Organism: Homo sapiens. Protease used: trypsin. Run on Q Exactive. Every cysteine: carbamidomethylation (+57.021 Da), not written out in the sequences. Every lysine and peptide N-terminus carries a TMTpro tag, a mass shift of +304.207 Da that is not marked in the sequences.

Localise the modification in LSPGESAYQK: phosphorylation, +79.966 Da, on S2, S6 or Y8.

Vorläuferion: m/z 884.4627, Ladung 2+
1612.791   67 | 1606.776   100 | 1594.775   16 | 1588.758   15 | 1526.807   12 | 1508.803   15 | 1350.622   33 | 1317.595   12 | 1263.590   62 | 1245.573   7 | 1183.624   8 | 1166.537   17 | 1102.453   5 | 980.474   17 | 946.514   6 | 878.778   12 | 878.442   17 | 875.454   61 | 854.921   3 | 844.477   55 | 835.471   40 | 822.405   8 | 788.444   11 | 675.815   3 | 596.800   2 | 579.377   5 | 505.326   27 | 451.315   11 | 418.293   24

Assigned site Y8: LSPGESAY(+79.97)QK. Placement on Y8 fits y3 at 822.405 and b7 at 946.514; placement on S6 does not. Judged by b2 at 505.326, y7 at 1166.537 and y8 at 1263.590, the fit is to Y8 and not to S2.

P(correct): 99%
Peak assignments:
b1 418.29
y1 451.32
b2 505.33
y2 579.38
y9(2+) 675.82
b5 788.44
y3 822.41
p-98(2+) 835.47
p-18(2+) 875.45
b7 946.51
y5 980.47
y7 1166.54
y8-18 1245.57
y8 1263.59
b9 1317.60
y9 1350.62